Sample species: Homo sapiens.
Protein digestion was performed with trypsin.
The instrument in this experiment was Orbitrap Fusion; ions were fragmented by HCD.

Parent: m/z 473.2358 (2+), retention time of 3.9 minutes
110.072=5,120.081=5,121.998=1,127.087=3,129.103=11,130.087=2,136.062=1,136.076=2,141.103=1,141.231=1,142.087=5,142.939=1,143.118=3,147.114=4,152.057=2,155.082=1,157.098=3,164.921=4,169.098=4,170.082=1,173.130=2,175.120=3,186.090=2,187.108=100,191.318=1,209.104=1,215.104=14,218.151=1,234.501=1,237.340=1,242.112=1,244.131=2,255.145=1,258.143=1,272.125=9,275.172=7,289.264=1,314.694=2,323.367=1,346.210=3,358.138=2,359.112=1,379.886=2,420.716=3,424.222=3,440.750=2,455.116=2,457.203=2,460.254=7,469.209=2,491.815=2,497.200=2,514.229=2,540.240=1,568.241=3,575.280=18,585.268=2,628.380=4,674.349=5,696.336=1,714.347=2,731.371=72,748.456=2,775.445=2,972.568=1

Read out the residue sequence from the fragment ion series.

Neutral mass 944.457 Da (precursor m/z 473.2358, 2+).

The y-ion series, read from the C-terminus, with a start of 19.018 (water plus a proton):
y1 147.114: +128.096 = K
y2 218.151: +71.037 = A
y3 275.172: +57.021 = G
y4 346.210: +71.038 = A
y5 460.254: +114.044 = N
y6 575.280: +115.026 = D
y7 674.349: +99.069 = V
y8 731.371: +57.022 = G
The whole peptide (MH+) lies 214.09 above the last y ion, matching perhaps D + V (order unknown)

The b-ion series, read from the N-terminus, with a start of 1.007 (one proton):
b2 215.104: +214.097 = perhaps D + V (order unknown)
b3 272.125: +57.021 = G

These singly charged ions give only part of the sequence: <gap 214.097>GVDNAGAK.

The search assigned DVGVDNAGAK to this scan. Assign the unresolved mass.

214.097: DV, 214.095 by calculation
Whole peptide: calculated 944.456 Da, measured 944.457.

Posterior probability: 99%
Peaks accounted for:
m/z 147.11: y1 +K
m/z 218.15: y2 +A
m/z 275.17: y3 +G
m/z 346.21: y4 +A
m/z 460.25: y5 +N
m/z 575.28: y6 +D
m/z 674.35: y7 +V
m/z 731.37: y8 +G
m/z 215.10: b2 +DV
m/z 272.13: b3 +G
m/z 129.10: y1-H2O
m/z 130.09: y1-NH3
m/z 258.14: y3-NH3
m/z 714.35: y8-NH3
m/z 187.11: a2
m/z 244.13: a3
m/z 157.10: internal VG
m/z 186.09: internal NA
m/z 358.14: internal DNAG